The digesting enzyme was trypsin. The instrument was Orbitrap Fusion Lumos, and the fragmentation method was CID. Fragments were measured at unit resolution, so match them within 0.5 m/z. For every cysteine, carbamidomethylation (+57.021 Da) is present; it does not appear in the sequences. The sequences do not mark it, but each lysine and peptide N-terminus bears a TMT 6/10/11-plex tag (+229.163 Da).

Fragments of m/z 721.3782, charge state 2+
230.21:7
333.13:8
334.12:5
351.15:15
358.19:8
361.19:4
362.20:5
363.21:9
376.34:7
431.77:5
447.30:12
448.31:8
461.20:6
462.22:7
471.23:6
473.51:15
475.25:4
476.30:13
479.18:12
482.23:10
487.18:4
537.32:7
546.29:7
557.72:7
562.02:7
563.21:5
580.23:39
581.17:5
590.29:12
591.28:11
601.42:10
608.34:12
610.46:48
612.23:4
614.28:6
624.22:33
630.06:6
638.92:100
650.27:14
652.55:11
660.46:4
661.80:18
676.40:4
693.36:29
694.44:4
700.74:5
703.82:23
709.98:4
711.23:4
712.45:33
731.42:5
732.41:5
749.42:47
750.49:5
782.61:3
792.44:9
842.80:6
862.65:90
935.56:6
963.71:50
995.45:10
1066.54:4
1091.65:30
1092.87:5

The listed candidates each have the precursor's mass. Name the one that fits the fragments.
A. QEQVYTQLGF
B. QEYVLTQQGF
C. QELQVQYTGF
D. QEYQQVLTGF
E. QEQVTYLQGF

It is B, QEYVLTQQGF. A count of matched b and y ions gives 2 for A, 12 for B, 3 for C, 4 for D and 4 for E.

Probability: 99%
Identified fragments: 333.13 is y(3)-H2O, 351.15 is y(3), 358.19 is b(1), 461.20 is y(4)-H2O, 462.22 is y(4)-NH3, 479.18 is y(4), 487.18 is b(2), 580.23 is y(5), 581.17 is y(5) M+1, 650.27 is b(3), 676.40 is y(6)-NH3, 693.36 is y(6), 694.44 is y(6) M+1, 712.45 is parent-H2O^2, 731.42 is b(4)-H2O, 732.41 is b(4)-NH3, 749.42 is b(4), 750.49 is b(4) M+1, 792.44 is y(7), 862.65 is b(5), 935.56 is a(6), 963.71 is b(6), 1066.54 is y(9)-H2O, 1091.65 is b(7)